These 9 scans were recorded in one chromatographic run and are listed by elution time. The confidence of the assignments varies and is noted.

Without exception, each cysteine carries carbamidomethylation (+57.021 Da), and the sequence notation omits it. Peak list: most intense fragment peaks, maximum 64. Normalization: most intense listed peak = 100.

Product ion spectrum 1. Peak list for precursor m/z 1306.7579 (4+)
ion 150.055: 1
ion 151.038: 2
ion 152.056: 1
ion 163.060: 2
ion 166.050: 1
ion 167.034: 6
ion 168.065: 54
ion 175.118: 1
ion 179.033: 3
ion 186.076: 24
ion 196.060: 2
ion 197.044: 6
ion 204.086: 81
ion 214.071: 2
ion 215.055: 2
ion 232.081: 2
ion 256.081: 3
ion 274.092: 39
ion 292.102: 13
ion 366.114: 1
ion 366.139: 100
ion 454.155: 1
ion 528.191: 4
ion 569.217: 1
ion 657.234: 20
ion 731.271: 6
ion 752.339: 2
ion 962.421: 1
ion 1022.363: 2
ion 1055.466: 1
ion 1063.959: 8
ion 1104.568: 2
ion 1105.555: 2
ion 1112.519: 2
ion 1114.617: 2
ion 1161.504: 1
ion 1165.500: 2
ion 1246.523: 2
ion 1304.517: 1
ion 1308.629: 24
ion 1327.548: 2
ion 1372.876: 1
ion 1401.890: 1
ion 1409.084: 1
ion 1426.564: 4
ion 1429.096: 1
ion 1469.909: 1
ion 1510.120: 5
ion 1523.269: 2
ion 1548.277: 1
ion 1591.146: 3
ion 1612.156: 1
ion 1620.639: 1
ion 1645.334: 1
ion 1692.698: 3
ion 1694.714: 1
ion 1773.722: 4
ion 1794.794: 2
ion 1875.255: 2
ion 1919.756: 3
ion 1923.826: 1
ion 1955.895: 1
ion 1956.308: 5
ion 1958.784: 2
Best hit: not identified

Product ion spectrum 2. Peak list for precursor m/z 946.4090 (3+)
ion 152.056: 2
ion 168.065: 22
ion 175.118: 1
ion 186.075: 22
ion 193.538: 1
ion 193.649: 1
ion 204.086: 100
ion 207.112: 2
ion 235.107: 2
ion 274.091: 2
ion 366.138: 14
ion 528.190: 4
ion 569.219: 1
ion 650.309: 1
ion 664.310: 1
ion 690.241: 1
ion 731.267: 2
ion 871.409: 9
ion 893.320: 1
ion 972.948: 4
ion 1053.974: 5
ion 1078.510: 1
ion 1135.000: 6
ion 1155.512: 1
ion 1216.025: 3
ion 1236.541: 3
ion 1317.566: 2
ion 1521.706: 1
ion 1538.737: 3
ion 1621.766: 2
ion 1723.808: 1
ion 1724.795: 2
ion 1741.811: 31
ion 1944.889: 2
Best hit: AYVCGIQNSVSAN(HexNAc4Hex3)R [very likely]
Formula: C113H185N25O57S | Calculated monoisotopic mass: 2836.2067 Da | Matched intensity: 89% | Cleavages seen: 3 of 13 | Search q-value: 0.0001
Peaks accounted for: {"175.118": "y1", "235.107": "b2", "664.310": "b6", "207.112": "a2", "168.065": "ox HexNAc-2H2O", "186.075": "ox HexNAc-H2O", "204.086": "ox HexNAc", "366.138": "ox HexHexNAc", "528.190": "ox Hex2HexNAc", "871.409": "Y1++", "972.948": "Y2++", "1053.974": "Y3++", "1135.000": "Y4++", "1216.025": "Y5++", "1538.737": "Y0", "1741.811": "Y1", "1944.889": "Y2"}

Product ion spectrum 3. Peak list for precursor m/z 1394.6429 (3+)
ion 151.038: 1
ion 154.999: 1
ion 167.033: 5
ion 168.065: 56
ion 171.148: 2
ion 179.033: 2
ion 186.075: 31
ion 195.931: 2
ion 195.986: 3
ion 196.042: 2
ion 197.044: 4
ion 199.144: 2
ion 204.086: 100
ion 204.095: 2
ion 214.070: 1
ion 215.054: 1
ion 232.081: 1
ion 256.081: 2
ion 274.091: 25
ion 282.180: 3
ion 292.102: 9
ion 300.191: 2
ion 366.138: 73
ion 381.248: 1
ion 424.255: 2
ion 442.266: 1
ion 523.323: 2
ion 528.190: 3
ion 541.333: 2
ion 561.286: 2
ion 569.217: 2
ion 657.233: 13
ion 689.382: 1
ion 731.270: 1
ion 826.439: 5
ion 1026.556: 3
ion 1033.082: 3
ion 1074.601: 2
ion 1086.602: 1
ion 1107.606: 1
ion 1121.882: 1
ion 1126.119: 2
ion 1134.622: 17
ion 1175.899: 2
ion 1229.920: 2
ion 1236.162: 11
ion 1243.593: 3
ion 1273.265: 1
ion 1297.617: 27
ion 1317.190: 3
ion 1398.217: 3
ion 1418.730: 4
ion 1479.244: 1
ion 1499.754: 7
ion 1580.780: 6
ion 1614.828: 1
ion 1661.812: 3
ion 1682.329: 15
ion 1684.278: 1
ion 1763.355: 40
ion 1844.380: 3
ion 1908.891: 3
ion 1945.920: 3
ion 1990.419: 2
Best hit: VVTVAALGTN(HexNAc5Hex5NeuAc1)ISIHKDEIGK [very likely]
Formula: C172H289N31O87 | Calculated monoisotopic mass: 4180.9143 Da | Matched intensity: 69% | Cleavages seen: 7 of 19 | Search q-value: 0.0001
Peaks accounted for: {"561.286": "y5", "689.382": "y6", "826.439": "y7", "1026.556": "y9", "199.144": "b2", "300.191": "b3", "541.333": "b6", "282.180": "b3-H2O", "381.248": "b4-H2O", "523.323": "b6-H2O", "171.148": "a2", "168.065": "ox HexNAc-2H2O", "186.075": "ox HexNAc-H2O", "204.086": "ox HexNAc", "274.091": "ox NeuAc-H2O", "292.102": "ox NeuAc", "366.138": "ox HexHexNAc", "528.190": "ox Hex2HexNAc", "657.233": "ox HexHexNAcNeuAc", "1033.082": "Y0++", "1134.622": "Y1++", "1236.162": "Y2++", "1317.190": "Y3++", "1398.217": "Y4++", "1479.244": "Y5++"}

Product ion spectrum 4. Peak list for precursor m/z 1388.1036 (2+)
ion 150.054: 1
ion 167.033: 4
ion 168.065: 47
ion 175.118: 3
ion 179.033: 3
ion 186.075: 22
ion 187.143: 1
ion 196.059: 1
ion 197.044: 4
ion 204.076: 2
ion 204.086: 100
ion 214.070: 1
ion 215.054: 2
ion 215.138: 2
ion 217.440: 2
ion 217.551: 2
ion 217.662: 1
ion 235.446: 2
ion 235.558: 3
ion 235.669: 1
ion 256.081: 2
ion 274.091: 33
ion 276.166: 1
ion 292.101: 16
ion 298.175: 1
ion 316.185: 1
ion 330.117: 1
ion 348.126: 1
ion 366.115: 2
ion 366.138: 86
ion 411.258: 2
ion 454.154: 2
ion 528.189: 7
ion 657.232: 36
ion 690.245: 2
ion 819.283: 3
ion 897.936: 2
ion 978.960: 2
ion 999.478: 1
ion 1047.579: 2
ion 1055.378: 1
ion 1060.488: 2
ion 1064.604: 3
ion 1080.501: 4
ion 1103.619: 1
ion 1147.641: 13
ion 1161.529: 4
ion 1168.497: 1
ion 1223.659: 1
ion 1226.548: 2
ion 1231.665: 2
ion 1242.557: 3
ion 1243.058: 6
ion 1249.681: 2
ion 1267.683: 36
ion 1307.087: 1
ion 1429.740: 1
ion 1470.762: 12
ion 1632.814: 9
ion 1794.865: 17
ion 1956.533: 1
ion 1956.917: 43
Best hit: TLTLFN(HexNAc3Hex5NeuAc1)VTR [very likely]
Formula: C113H187N17O62 | Calculated monoisotopic mass: 2774.2003 Da | Matched intensity: 84% | Cleavages seen: 4 of 8 | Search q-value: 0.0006
Peaks accounted for: {"175.118": "y1", "276.166": "y2", "215.138": "b2", "316.185": "b3", "298.175": "b3-H2O", "411.258": "b4-H2O", "187.143": "a2", "168.065": "ox HexNAc-2H2O", "186.075": "ox HexNAc-H2O", "204.086": "ox HexNAc", "274.091": "ox NeuAc-H2O", "292.101": "ox NeuAc", "366.138": "ox HexHexNAc", "528.189": "ox Hex2HexNAc", "657.232": "ox HexHexNAcNeuAc", "897.936": "Y4++", "978.960": "Y5++", "1064.604": "Y0", "1267.683": "Y1", "1470.762": "Y2", "1632.814": "Y3", "1794.865": "Y4", "1956.917": "Y5"}

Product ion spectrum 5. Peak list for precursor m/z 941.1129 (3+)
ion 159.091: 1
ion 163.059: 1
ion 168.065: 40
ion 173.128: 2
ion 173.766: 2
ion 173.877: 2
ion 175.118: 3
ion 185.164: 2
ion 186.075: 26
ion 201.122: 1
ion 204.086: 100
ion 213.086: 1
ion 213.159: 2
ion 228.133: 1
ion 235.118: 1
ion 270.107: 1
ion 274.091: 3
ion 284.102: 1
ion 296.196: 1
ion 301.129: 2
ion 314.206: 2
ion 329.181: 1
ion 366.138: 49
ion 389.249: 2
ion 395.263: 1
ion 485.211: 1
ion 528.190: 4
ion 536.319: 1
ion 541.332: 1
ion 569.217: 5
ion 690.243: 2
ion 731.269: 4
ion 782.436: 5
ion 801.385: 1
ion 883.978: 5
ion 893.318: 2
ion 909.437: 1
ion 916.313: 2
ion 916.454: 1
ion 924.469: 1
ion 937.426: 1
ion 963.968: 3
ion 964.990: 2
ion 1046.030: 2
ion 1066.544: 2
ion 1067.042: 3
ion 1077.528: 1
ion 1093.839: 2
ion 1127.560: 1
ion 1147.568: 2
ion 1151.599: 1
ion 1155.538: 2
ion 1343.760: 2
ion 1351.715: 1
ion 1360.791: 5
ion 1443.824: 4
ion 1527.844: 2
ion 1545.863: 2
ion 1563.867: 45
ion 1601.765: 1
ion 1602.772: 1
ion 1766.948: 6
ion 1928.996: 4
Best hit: VITVQVAN(HexNAc4Hex4)FTLR [very likely]
Formula: C118H197N21O57 | Calculated monoisotopic mass: 2820.3162 Da | Matched intensity: 81% | Cleavages seen: 6 of 11 | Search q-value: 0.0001
Peaks accounted for: {"175.118": "y1", "389.249": "y3", "536.319": "y4", "213.159": "b2", "314.206": "b3", "541.332": "b5", "296.196": "b3-H2O", "395.263": "b4-H2O", "185.164": "a2", "168.065": "ox HexNAc-2H2O", "186.075": "ox HexNAc-H2O", "204.086": "ox HexNAc", "366.138": "ox HexHexNAc", "528.190": "ox Hex2HexNAc", "782.436": "Y1++", "883.978": "Y2++", "1046.030": "Y4++", "1360.791": "Y0", "1563.867": "Y1", "1766.948": "Y2", "1928.996": "Y3", "173.128": "TV-CO internal", "201.122": "TV internal", "228.133": "VQ internal", "329.181": "TVQ internal"}

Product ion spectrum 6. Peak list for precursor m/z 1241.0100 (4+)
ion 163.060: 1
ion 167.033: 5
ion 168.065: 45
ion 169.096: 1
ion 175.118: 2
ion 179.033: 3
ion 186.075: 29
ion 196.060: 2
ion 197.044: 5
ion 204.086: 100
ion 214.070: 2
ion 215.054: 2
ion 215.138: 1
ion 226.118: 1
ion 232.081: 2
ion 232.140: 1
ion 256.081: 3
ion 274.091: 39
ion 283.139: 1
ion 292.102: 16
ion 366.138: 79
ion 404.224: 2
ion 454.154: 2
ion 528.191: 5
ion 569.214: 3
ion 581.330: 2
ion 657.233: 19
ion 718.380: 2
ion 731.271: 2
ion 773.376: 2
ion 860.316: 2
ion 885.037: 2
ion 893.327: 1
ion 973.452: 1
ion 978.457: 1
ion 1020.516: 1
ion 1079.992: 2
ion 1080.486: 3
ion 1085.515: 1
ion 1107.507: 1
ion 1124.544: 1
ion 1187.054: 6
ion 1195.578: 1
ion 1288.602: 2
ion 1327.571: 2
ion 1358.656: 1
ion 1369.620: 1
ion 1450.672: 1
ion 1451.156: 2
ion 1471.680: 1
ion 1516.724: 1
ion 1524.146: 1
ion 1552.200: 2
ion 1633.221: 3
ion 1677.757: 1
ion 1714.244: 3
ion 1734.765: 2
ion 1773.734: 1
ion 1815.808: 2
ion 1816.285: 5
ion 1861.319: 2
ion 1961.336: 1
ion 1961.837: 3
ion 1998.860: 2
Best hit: ITPNNNGTYACFVSNLATGR plus an N-glycan near 2791 Da; its composition is open [very likely]
Peaks accounted for: {"175.118": "y1", "232.140": "y2", "404.224": "y4", "718.380": "y7", "1124.544": "y10", "1195.578": "y11", "1358.656": "y12", "1516.724": "y14", "978.457": "y18++", "215.138": "b2", "1107.507": "y10-NH3", "168.065": "ox HexNAc-2H2O", "186.075": "ox HexNAc-H2O", "204.086": "ox HexNAc", "366.138": "ox HexHexNAc", "528.191": "ox Hex2HexNAc", "1085.515": "Y0++", "1187.054": "Y1++", "1288.602": "Y2++", "1369.620": "Y3++", "1450.672": "Y4++"}

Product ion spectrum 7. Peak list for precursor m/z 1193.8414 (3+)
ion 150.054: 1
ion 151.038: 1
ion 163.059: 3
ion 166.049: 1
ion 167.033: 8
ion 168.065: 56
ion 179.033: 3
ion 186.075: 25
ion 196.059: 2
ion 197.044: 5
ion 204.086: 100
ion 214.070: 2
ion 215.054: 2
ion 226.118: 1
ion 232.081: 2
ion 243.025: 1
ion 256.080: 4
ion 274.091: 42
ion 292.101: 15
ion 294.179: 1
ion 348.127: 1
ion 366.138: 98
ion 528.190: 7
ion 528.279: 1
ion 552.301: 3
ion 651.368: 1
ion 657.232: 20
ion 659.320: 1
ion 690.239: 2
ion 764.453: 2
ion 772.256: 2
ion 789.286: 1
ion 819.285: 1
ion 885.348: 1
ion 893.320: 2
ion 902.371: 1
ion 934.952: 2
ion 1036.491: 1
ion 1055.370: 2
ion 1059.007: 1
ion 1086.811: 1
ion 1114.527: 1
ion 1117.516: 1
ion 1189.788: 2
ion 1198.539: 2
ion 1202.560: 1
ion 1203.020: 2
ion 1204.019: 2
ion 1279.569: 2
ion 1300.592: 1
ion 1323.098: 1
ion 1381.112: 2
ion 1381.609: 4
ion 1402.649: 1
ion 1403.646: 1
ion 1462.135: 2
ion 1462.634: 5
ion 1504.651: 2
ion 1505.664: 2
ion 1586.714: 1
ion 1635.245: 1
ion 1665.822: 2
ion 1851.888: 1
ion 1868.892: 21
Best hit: DN(HexNAc4Hex5NeuAc1)ATEEEILVYLEK [very likely]
Formula: C146H235N21O81 | Calculated monoisotopic mass: 3578.4915 Da | Matched intensity: 83% | Cleavages seen: 4 of 13 | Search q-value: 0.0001
Peaks accounted for: {"552.301": "y4", "651.368": "y5", "764.453": "y6", "789.286": "b7", "902.371": "b8", "1114.527": "b10", "772.256": "b7-NH3", "885.348": "b8-NH3", "168.065": "ox HexNAc-2H2O", "186.075": "ox HexNAc-H2O", "204.086": "ox HexNAc", "274.091": "ox NeuAc-H2O", "292.101": "ox NeuAc", "366.138": "ox HexHexNAc", "528.190": "ox Hex2HexNAc", "657.232": "ox HexHexNAcNeuAc", "934.952": "Y1++", "1036.491": "Y2++", "1117.516": "Y3++", "1198.539": "Y4++", "1279.569": "Y5++", "1665.822": "Y0", "1868.892": "Y1"}

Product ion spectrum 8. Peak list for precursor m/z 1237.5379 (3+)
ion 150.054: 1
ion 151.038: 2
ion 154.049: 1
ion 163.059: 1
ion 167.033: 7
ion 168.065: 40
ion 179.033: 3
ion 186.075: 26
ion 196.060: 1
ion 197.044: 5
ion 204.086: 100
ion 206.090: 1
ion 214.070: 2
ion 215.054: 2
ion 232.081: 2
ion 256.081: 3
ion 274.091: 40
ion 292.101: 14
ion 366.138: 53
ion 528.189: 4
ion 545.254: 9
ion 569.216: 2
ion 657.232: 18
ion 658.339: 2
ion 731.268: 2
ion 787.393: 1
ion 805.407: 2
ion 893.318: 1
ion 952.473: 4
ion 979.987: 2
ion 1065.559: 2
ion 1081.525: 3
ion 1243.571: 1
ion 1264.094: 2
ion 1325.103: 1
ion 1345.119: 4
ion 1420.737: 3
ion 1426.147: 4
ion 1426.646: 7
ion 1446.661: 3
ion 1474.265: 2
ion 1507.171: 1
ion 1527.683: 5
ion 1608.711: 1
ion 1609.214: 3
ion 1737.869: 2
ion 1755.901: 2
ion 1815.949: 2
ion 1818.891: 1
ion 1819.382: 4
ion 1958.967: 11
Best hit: YLGN(HexNAc5Hex4NeuAc1)ATAIFFLPDEGK [very likely]
Formula: C158H244N24O77 | Calculated monoisotopic mass: 3709.5915 Da | Matched intensity: 80% | Cleavages seen: 5 of 15 | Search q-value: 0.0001
Peaks accounted for: {"545.254": "y5", "658.339": "y6", "805.407": "y7", "952.473": "y8", "1065.559": "y9", "787.393": "b8-NH3", "1081.525": "b10-NH3", "168.065": "ox HexNAc-2H2O", "186.075": "ox HexNAc-H2O", "204.086": "ox HexNAc", "274.091": "ox NeuAc-H2O", "292.101": "ox NeuAc", "366.138": "ox HexHexNAc", "528.189": "ox Hex2HexNAc", "657.232": "ox HexHexNAcNeuAc", "979.987": "Y1++", "1243.571": "Y4++", "1755.901": "Y0", "1958.967": "Y1"}

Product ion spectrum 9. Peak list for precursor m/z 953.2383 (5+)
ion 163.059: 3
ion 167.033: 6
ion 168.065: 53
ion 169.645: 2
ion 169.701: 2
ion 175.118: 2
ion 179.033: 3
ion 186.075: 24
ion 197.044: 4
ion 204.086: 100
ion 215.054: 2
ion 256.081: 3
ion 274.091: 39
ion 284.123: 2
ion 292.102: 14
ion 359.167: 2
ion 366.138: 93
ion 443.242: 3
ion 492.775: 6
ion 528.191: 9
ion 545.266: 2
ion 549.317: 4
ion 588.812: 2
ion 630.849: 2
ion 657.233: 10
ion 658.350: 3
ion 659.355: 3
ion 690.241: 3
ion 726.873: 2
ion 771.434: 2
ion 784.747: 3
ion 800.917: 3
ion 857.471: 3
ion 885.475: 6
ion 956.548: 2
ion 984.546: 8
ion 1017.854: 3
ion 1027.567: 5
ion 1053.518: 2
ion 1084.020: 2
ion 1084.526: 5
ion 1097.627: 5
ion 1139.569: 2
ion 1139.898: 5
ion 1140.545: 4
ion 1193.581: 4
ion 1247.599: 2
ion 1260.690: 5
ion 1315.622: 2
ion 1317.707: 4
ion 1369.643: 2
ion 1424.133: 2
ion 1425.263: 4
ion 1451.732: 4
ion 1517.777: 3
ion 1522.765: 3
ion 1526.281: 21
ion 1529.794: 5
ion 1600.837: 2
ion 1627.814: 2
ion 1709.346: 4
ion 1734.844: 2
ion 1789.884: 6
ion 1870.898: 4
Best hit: RSDSVILNVLYGPDAPTISPLN(HexNAc4Hex5NeuAc1)TSYR [very likely]
Formula: C199H321N39O94 | Calculated monoisotopic mass: 4761.1537 Da | Matched intensity: 85% | Cleavages seen: 12 of 25 | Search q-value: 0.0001
Peaks accounted for: {"175.118": "y1", "359.167": "b3", "545.266": "b5", "658.350": "b6", "771.434": "b7", "885.475": "b8", "443.242": "b8++", "984.546": "b9", "492.775": "b9++", "1097.627": "b10", "549.317": "b10++", "1260.690": "b11", "630.849": "b11++", "1317.707": "b12", "659.355": "b12++", "1529.794": "b14", "1600.837": "b15", "800.917": "b15++", "956.548": "a9", "168.065": "ox HexNAc-2H2O", "186.075": "ox HexNAc-H2O", "204.086": "ox HexNAc", "274.091": "ox NeuAc-H2O", "292.102": "ox NeuAc", "366.138": "ox HexHexNAc", "528.191": "ox Hex2HexNAc", "657.233": "ox HexHexNAcNeuAc", "1017.854": "Y1+++", "1139.569": "Y3+++", "1193.581": "Y4+++", "1247.599": "Y5+++", "1526.281": "Y1++", "1627.814": "Y2++", "1789.884": "Y4++", "1870.898": "Y5++", "284.123": "PDA internal", "1139.898": "Y3+++ iso1"}

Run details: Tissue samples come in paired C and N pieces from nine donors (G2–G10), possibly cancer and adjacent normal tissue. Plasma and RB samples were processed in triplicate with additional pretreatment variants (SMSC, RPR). The digest was prepared with trypsin. Peptides were fragmented with HCD.